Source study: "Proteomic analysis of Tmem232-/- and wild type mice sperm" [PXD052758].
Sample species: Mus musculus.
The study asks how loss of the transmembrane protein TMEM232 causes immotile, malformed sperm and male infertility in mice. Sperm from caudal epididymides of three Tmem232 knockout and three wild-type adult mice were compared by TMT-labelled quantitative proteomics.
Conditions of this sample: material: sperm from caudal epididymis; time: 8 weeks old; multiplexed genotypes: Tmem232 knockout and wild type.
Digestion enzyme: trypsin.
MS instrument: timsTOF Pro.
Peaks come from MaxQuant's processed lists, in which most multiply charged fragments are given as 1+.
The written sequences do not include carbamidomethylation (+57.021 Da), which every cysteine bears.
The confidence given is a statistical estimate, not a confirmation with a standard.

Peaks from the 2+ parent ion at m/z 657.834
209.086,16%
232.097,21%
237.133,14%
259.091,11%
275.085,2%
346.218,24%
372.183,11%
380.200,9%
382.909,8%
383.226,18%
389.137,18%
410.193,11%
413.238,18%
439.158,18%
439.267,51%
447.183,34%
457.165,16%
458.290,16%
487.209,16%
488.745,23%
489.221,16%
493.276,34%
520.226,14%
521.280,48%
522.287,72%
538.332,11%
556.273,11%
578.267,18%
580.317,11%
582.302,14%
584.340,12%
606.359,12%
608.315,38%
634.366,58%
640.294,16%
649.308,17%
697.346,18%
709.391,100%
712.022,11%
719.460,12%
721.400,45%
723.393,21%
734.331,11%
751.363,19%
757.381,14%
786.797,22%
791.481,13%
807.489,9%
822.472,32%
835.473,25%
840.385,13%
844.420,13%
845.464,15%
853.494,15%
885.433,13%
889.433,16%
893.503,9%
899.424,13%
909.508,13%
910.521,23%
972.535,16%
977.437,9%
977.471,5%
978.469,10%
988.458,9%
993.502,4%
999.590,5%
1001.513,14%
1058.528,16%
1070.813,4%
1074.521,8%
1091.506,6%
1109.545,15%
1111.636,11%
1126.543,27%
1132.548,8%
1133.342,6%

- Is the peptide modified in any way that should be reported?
  None.

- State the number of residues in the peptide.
  12 residues in total.

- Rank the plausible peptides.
  EEFSLGNVHLIG - secure, 99%

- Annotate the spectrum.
  259.091 is b2 | 439.267 is y4 | 538.332 is y5 | 709.391 is y7 | 822.472 is y8 | 909.508 is y9 | 1126.543 is b10

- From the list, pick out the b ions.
  b2 and b10.

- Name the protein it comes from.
  Endothelial lipase (Lipg, Q9WVG5), residues 156 to 167.

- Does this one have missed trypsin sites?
  Count: 0.